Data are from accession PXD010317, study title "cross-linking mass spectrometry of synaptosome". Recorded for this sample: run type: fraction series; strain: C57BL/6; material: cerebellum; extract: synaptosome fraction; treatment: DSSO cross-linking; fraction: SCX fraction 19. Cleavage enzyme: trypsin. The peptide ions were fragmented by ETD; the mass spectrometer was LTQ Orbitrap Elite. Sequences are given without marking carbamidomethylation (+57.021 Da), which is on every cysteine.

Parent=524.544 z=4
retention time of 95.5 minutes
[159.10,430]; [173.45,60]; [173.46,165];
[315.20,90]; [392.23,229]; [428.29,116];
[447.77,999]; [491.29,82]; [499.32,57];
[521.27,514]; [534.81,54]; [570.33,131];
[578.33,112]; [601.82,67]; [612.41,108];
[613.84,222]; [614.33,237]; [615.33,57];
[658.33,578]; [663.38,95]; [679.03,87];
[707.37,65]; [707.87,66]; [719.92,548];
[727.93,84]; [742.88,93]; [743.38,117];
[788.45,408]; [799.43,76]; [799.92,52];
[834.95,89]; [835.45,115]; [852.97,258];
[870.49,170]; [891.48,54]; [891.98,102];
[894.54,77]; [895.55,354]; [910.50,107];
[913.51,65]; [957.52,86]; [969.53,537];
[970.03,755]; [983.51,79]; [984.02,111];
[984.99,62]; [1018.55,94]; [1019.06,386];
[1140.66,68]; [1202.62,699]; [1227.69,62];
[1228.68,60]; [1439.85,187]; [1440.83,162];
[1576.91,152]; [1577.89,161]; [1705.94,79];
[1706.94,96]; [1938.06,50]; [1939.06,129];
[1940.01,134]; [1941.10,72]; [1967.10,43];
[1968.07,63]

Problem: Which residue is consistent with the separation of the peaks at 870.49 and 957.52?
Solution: Here the gap is 87.03, a match for serine (S) with its residue mass of 87.03.

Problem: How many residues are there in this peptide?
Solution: The peptide is 19 residues long.

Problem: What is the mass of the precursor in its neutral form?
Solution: The calculation (m/z − 1.00728) × 4 returns 2094.147 Da.

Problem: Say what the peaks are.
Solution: 159.10 -> z1; 315.20 -> z2; 428.29 -> z3; 499.32 -> z4; 612.41 -> z5; 894.54 -> z8; 447.77 -> z8^2+; 491.29 -> z9^2+; 534.81 -> z10^2+; 570.33 -> z11^2+; 613.84 -> z12^2+; 663.38 -> z13^2+; 719.92 -> z14^2+; 788.45 -> z15^2+; 852.97 -> z16^2+; 392.23 -> c3; 521.27 -> c4; 658.33 -> c5; 870.49 -> c7; 957.52 -> c8; 1202.62 -> c11; 601.82 -> c11^2+; 707.37 -> c13^2+; 742.88 -> c14^2+; 799.43 -> c15^2+; 834.95 -> c16^2+; 891.48 -> c17^2+; 1938.06 -> c18; 969.53 -> c18^2+; 895.55 -> z8+H; 1140.66 -> z11+H; 1227.69 -> z12+H; 1705.94 -> z16+H; 707.87 -> c13^2+ isotope; 743.38 -> c14^2+ isotope; 835.45 -> c16^2+ isotope; 891.98 -> c17^2+ isotope; 970.03 -> c18^2+ isotope; 1706.94 -> z16+H isotope

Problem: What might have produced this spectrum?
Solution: LFNEHLVSASSNPALALRR (0.99)

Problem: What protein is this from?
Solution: KICSTOR complex protein SZT2 (Szt2, A2A9C3), residues 369 to 387.

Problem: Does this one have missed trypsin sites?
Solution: 1 (after R18).